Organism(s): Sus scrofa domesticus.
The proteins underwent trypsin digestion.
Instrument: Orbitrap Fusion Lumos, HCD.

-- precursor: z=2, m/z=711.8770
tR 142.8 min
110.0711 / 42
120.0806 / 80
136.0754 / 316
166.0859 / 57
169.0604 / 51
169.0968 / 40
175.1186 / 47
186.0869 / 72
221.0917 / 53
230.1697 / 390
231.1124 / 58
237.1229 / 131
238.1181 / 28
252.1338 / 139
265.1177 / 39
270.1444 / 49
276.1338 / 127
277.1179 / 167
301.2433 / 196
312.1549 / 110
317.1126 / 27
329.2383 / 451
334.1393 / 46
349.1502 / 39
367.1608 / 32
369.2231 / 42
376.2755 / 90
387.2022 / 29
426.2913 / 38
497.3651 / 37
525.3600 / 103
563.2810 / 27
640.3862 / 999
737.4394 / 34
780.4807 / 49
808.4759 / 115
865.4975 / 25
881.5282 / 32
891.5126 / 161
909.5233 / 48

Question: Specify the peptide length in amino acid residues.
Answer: Number of residues: 11.

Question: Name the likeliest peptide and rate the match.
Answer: (+229.16)-VPVDPATYGQF
Conf.: confident, 99%
Runners-up: none close

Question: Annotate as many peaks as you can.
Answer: b(4) = 640.3862, b(1) = 329.2383, whole tag = 230.1697, imm Y = 136.0754, a(1) = 301.2433, y(2)-NH3 = 277.1179, b(7)-H2O = 891.5126, int. PAT-H2O = 252.1338, int. TY-CO = 237.1229, y(2)-H2O = 276.1338, b(6) = 808.4759, int. PVD = 312.1549, b(3) = 525.3600, imm F = 120.0806, int. GQ = 186.0869, y(1) = 166.0859, int. YG = 221.0917, a(6) = 780.4807, int. PAT = 270.1444, b(7) = 909.5233, y(3)-NH3 = 334.1393, int. PA = 169.0968, int. YGQ = 349.1502, int. TY = 265.1177, b(2) = 426.2913, a(3) = 497.3651, b(5) = 737.4394, a(7) = 881.5282

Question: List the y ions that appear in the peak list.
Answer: y1.